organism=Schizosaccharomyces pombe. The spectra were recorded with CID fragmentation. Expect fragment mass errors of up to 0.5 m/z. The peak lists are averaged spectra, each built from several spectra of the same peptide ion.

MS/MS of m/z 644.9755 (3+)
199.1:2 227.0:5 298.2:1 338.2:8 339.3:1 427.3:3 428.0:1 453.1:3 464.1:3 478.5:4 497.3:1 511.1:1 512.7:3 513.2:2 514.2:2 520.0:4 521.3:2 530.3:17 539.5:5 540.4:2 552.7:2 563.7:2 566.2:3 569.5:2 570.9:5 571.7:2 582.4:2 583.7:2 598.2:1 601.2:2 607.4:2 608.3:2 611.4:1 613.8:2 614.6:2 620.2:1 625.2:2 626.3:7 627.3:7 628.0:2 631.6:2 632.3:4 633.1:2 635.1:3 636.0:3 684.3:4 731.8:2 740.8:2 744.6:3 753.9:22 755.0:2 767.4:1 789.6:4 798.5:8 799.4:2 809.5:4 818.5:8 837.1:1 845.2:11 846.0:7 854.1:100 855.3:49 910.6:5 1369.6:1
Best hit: LLAEPTHGEMSNSIDYR - firm
Theoretical neutral mass: 1931.9047 Da
Bonds covered: 8 of 16
Taxon: Schizosaccharomyces pombe
Stretches of unproven order: L2-A3, P5-T6, H7-S11, N12-S13, Y16-R17
Fragment matches: 338.2 is y2, 427.3 is b4, 453.1 is y3, 566.2 is y4, 583.7 is b11(2+), 625.2 is b6, 684.3 is b13(2+), 731.8 is b14-H2O(2+), 753.9 is y13(2+), 798.5 is b15(2+), 818.5 is y14(2+), 845.2 is y15-H2O(2+) or y15-NH3(2+), 854.1 is y15(2+) or y7, 910.6 is y16(2+)